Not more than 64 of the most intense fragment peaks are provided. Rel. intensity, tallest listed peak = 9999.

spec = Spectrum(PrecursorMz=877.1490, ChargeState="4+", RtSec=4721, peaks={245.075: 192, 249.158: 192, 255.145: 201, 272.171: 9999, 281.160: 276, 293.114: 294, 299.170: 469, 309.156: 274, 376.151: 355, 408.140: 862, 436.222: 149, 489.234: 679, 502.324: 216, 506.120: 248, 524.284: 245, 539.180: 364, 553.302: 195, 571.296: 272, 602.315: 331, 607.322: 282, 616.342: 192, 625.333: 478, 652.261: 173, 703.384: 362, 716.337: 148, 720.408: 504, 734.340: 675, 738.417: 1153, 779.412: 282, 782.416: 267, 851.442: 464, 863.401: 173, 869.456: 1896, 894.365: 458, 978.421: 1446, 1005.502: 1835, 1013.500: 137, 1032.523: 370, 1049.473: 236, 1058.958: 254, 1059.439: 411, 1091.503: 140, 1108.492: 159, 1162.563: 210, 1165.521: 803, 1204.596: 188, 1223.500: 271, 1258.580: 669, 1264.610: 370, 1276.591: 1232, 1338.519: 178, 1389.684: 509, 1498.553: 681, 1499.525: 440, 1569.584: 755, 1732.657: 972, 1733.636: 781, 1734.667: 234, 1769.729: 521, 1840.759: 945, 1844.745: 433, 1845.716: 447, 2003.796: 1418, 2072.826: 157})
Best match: QVAPGATLMYEDILYAC[Carbamidomethyl]DDDVC[Carbamidomethyl]PEYTKDPR (confidence 0.99)
Modified residues: carbamidomethylation on C17 and carbamidomethylation on C22
Chemical formula: C151H229N37O53S3
Explained intensity: 70%
Backbone bonds with an ion: 17 of 29
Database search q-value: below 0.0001
Source protein: Uncharacterized protein (SMACR_01267, A0A8S9A063)
Ion assignments: {"y2": 272.171, "y5": 616.342, "y6": 779.412, "y8": 1005.502, "y9": 1165.521, "y10": 1264.610, "y14": 1769.729, "y15": 1840.759, "y16": 2003.796, "y17^2": 1058.958, "b3": 299.170, "b6": 524.284, "b7": 625.333, "b8": 738.417, "b9": 869.456, "b10": 1032.523, "b12": 1276.591, "b13": 1389.684, "y2-NH3": 255.145, "b3-H2O": 281.160, "b5-NH3": 436.222, "b7-H2O": 607.322, "b8-H2O": 720.408, "b9-H2O": 851.442, "b12-H2O": 1258.580, "internal-ED": 245.075, "internal-YE": 293.114, "internal-YED": 408.140, "internal-C[Carbamidomethyl]DDD": 506.120, "internal-MYED": 539.180, "internal-PGATLM": 571.296, "internal-PEYTKD": 734.340}

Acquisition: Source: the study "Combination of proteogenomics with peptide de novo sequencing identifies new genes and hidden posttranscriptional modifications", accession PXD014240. The sample originates from Sordaria macrospora. Experimental condition: strain: R19027 (wild type); genotype: wild type; genome: PRJNA391581; material: mycelium; time: 7 days; medium: BMM liquid medium; method: trypsin digestion, pH 8. The protease here was trypsin.